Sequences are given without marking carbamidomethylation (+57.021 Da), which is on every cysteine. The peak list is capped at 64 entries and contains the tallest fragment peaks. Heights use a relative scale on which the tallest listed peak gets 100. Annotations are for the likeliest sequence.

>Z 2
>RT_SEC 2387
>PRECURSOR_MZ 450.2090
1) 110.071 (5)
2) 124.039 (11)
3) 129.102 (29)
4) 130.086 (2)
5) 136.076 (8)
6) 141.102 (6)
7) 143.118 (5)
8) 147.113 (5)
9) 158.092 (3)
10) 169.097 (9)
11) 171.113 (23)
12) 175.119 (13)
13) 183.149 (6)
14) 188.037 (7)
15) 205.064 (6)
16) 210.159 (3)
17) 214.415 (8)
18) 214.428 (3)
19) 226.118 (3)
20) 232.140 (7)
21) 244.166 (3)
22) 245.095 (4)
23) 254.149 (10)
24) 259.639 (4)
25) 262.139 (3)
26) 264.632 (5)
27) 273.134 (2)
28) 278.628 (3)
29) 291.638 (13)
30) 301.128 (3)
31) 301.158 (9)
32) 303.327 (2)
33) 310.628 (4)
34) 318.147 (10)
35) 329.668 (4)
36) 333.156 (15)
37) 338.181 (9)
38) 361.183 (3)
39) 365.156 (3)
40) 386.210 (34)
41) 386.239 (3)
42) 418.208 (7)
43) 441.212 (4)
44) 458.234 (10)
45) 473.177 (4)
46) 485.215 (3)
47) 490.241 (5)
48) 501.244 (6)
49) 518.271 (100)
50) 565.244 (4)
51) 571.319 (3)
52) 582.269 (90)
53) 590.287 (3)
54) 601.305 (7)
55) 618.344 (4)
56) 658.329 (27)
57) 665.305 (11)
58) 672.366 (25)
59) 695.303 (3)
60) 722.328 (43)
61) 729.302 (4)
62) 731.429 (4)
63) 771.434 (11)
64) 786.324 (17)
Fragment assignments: 136.076 (Y immonium); 143.118 (a2); 158.092 (y1-NH3); 171.113 (b2); 175.119 (y1); 254.149 (b3-CH4SO); 259.639 (y4-CH4SO²⁺); 291.638 (y4²⁺); 318.147 (b3); 333.156 (y5-CH4SO²⁺); 338.181 (y2); 365.156 (y5²⁺); 418.208 (p-CH4SO²⁺); 485.215 (y3); 518.271 (y4-CH4SO); 565.244 (y4-NH3); 582.269 (y4); 665.305 (y5-CH4SO); 722.328 (y6-CH4SO); 729.302 (y5); 786.324 (y6)
Peptide call: LGM[Oxidation]PM[Oxidation]YR
P(correct): 0.99
Modifications: oxidation on M3 and oxidation on M5
Theoretical neutral mass: 898.4041 Da
Cleavages seen: 6 of 6
Source protein: ATP-citrate synthase (ATP-citrate (Pro-S-)-lyase) (NAMH_0714, B9L917)
Stretches of unproven order: none

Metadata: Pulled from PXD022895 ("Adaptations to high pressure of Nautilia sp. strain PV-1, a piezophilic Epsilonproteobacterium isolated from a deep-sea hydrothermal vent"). The sample was prepared from Nautilia sp. PV-1. Recorded for this sample: strain: PV-1; material: cells; genome: NZ_CP026530. Proteolytic enzyme: trypsin. The data come from Q Exactive HF.